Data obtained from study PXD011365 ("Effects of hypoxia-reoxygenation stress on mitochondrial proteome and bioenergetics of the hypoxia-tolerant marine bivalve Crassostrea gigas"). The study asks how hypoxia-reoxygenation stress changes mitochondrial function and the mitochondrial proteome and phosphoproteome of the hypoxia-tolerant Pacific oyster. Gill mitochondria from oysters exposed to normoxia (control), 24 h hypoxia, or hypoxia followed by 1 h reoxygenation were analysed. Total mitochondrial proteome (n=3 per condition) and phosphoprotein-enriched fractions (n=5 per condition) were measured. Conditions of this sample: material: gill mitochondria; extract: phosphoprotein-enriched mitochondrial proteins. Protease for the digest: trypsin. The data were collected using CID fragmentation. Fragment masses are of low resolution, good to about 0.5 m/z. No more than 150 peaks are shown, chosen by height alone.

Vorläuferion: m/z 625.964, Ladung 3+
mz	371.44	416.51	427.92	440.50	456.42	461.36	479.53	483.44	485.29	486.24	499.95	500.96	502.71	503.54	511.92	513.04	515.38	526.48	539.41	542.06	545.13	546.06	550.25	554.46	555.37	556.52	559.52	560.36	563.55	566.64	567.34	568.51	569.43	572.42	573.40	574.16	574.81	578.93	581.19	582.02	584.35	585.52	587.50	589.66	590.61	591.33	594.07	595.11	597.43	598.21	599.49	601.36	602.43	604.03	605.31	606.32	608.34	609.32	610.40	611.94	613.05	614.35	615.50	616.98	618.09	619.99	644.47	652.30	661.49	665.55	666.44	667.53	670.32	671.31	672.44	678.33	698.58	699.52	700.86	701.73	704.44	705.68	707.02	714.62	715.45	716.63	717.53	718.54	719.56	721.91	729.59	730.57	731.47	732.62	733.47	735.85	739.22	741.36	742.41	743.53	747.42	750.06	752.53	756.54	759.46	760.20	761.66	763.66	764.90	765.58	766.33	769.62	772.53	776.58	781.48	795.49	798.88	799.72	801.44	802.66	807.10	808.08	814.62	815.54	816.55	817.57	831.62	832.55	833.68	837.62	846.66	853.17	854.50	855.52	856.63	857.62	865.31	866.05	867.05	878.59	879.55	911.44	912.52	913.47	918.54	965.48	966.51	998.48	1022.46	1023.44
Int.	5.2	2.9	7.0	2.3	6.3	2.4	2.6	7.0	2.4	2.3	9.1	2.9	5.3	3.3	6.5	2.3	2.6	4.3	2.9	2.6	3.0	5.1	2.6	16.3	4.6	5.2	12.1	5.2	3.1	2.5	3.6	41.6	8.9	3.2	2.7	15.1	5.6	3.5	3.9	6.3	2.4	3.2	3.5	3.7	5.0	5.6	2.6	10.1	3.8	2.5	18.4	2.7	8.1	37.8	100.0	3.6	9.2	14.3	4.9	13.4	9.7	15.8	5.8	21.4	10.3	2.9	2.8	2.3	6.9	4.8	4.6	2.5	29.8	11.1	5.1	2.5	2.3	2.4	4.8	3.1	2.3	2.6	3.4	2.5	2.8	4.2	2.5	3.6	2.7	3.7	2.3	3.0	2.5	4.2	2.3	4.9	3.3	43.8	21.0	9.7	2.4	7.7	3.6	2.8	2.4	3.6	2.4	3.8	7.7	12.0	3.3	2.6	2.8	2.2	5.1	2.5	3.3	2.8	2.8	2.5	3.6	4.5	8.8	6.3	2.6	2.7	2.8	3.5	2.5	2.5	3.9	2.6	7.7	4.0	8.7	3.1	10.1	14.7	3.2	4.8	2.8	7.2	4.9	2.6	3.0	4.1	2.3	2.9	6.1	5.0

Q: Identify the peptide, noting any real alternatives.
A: KAEGELSYSGIADC(cam)FTK (0.99)

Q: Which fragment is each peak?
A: 741.36 y6, 568.51 b11^2, 604.03 b12^2, 670.32 y5, 742.41 y6 isotope, 559.52 b11-H2O^2, 765.58 y14-H2O^2, 671.31 y5 isotope, 865.31 b16^2 or y16-H2O^2, 499.95 y9^2, 856.63 b16-H2O^2, 911.44 y8, 1022.46 b10, 1023.44 b10 isotope, 912.52 y8 isotope, 965.48 b9, 998.48 y9, 966.51 b9 isotope

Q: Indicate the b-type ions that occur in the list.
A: b9, b10, b11 and b12.

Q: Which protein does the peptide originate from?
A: Mitochondrial glutamate carrier 2 (A0A8W8J0Q8), residues 289 to 305 (shared; other genes: 2).